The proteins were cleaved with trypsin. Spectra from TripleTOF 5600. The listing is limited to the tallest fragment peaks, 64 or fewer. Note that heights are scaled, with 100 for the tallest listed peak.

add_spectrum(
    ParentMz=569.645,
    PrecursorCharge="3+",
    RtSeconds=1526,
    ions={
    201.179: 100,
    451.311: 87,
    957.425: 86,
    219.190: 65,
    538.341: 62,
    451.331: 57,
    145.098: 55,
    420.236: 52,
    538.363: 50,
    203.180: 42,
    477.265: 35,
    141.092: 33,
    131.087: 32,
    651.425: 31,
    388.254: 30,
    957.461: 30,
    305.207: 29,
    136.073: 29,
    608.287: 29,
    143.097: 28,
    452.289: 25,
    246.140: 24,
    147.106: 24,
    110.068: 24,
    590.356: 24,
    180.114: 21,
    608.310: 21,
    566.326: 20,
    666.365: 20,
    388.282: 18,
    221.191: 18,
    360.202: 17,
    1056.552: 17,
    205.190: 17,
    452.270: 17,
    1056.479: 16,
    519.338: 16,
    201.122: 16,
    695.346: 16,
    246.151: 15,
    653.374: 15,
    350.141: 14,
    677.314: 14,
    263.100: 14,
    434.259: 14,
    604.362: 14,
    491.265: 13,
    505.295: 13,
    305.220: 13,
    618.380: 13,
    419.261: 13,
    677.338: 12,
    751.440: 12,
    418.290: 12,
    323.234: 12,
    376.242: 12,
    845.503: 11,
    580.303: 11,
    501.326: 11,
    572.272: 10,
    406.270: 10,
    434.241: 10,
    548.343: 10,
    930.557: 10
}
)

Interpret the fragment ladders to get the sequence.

Charge 3+ and m/z 569.645 put the neutral mass of the precursor at 1705.913 Da.

y ladder as read from the C-terminus, with water plus a proton (19.018) as the base:
y1 451.311: +432.293 = K(+304.21)
y2 538.341: +87.030 = S
y3 651.425: +113.084 = L/I
The whole peptide (MH+) lies 1055.50 above the last y ion, matching an unassigned stretch

Series: b; read from: N-terminus; start: a proton (1.007):
b1 420.236: +419.229 = maybe D, after taking off the terminal +304.21
b2 477.265: +57.029 = G
b3 608.310: +131.045 = M
b4 695.346: +87.036 = S
b6 957.425: +262.079 = a gap consistent with D + F, or D + M(+15.99), or M + M
b7 1056.479: +99.054 = V
Gap between the last b ion and the whole peptide (MH+, less water): 632.43 = an unassigned stretch

Sequence with mass gaps: [419.229]GMS[262.079]VLSK[+304.2054]. Each L may be isoleucine.

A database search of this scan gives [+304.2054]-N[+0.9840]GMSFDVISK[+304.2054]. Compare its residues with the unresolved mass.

419.229 = [+304.2054]-N[+0.9840] (calculated 419.232)
262.079 = FD (calculated 262.095)
Its calculated mass is 1705.917 Da, and the precursor gives 1705.913.

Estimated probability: 0.99
Identified fragments:
y1 +K[+304.2054] 451.311
y2 +S 538.341
y3 +I 651.425
b1 +[+304.2054]-N[+0.9840] 420.236
b2 +G 477.265
b3 +M 608.310
b4 +S 695.346
b6 +FD 957.425
b7 +V 1056.479
b4-H2O 677.314
a3 580.303